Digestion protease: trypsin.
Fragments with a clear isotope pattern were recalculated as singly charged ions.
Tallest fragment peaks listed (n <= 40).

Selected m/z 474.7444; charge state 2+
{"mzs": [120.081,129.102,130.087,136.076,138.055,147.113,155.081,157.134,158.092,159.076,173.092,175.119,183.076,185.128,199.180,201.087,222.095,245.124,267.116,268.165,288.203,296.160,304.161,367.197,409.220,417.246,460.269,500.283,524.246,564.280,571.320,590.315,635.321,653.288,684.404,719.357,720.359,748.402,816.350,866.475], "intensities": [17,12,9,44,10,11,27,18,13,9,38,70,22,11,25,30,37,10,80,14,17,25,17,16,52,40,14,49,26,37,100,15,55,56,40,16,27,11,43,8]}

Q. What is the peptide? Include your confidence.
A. EALAM[Oxidation]LER [confident]

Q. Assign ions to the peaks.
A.
* 175.119 = y1
* 304.161 = y2
* 417.246 = y3
* 564.280 = y4
* 635.321 = y5
* 748.402 = y6
* 201.087 = b2
* 158.092 = y1-NH3
* 500.283 = y4-CH4SO
* 571.320 = y5-CH4SO
* 684.404 = y6-CH4SO
* 183.076 = b2-H2O
* 296.160 = b3-H2O
* 367.197 = b4-H2O
* 173.092 = a2